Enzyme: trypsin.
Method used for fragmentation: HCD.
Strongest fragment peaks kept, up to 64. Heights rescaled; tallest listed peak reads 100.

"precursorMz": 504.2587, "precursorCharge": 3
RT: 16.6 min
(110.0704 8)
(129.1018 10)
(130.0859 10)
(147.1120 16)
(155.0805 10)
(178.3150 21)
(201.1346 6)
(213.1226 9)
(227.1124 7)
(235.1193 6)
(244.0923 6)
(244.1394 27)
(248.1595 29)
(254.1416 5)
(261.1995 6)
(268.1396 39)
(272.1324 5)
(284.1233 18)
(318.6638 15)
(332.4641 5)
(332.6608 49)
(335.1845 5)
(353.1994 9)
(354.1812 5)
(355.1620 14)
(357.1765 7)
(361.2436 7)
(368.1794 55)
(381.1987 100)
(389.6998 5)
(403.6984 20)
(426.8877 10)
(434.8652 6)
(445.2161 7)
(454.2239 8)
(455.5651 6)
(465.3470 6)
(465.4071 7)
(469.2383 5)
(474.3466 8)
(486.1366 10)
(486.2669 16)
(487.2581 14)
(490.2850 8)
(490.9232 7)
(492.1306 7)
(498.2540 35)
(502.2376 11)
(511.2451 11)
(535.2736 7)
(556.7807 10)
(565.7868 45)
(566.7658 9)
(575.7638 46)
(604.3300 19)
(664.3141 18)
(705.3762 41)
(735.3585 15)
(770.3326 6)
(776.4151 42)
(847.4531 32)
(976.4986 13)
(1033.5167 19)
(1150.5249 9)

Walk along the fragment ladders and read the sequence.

A neutral mass of 1509.754 Da follows from the precursor at m/z 504.2587 with charge 3+.

The y ions, taken from the C-terminus, build up from water plus a proton (19.018):
y1 147.1120: +128.0942 = K
y2 248.1595: +101.0475 = T
y3 361.2436: +113.0841 = L/I
y4 490.2850: +129.0414 = E
y5 604.3300: +114.0450 = N
y6 705.3762: +101.0462 = T
y7 776.4151: +71.0389 = A
y8 847.4531: +71.0380 = A
y9 976.4986: +129.0455 = E
y10 1033.5167: +57.0181 = G
From the final y ion to the whole peptide (MH+): 477.24 = a gap, left open

b series, reading in from the N-terminus, initial value a proton (1.007):
b2 244.1394: +243.1321 = a mass that would fit D + K, or R + S
b3 381.1987: +137.0593 = H
b5 535.2736: +154.0749 = a mass that would fit G + P
b6 664.3141: +129.0405 = E
b7 735.3585: +71.0444 = A
b ion 1150.5249: +415.1664 = a gap, left open
From the final b ion to the whole peptide (MH+ minus water): 342.23 = a gap, left open

The complement of y 1033.5167 lies 97.05 from b 381.1987: P

Together the steps give [243.1321]HPGEAATNELTK, with each open stretch written as its mass. L is written for L/I.

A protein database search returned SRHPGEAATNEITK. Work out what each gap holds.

- SR: calculated 243.133, observed 243.1321
Calculated mass 1509.754 Da; observed 1509.754 Da.

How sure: very strong
Identified fragments:
110.0704  imm. H
129.1018  y1-H2O
130.0859  y1-NH3
147.1120  y1
155.0805  int PG
227.1124  b2-NH3
235.1193  int HP
244.0923  int NE
244.1394  b2
248.1595  y2
268.1396  b5 2+
284.1233  int PGE
332.6608  b6 2+
355.1620  int PGEA
357.1765  int NEI
361.2436  y3
368.1794  b7 2+
381.1987  b3
403.6984  b8 2+
445.2161  b9-H2O 2+
454.2239  b9 2+
490.2850  y4
498.2540  p-H2O 3+
502.2376  b10-H2O 2+
511.2451  b10 2+
535.2736  b5
556.7807  y11-H2O 2+
565.7868  y11 2+
566.7658  b11-H2O 2+
575.7638  b11 2+
604.3300  y5
664.3141  b6
705.3762  y6
735.3585  b7
776.4151  y7
847.4531  y8
976.4986  y9
1033.5167  y10
1150.5249  b11